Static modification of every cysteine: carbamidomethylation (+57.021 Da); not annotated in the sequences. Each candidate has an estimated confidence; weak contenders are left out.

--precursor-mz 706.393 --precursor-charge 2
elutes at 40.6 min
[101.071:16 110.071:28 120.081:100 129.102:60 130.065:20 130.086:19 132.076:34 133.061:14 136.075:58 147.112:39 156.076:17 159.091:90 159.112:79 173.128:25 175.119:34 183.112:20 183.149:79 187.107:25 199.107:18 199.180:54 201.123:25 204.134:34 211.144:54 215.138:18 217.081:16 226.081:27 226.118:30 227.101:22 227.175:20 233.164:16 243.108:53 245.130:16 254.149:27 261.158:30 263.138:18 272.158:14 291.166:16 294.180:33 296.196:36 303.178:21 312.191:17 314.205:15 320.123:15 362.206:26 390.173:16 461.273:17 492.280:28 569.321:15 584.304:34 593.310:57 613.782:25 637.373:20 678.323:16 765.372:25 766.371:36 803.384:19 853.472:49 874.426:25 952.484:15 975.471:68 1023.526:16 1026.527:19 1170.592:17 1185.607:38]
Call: LIPLTAEELEQR, probability 99%
Mods: none
Formula: C62H106N16O21
Share of listed intensity explained: 19%
Backbone bonds with an ion: 6 of 11
Precursor neutral mass: 1410.771 Da
Residues the ladder does not order: P3-L4, E7-E10
Marked peaks: {"Imm-Q": 101.071, "y(1)": 175.119, "a(2)": 199.180, "b(2)": 227.175, "y(2)": 303.178, "y(10)-H2O²⁺": 584.304, "y(10)²⁺": 593.310, "y(6)": 803.384, "y(7)": 874.426, "y(8)": 975.471, "y(10)": 1185.607}

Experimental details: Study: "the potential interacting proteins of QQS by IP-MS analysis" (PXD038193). The biological material was derived from Arabidopsis thaliana. Sample details: material: anthers; time: flower stage 12-15; genotype: wild type; extract: anti-FLAG immunoprecipitation. Enzyme used for proteolysis: trypsin. The spectra come from LTQ, and fragmentation was by HCD.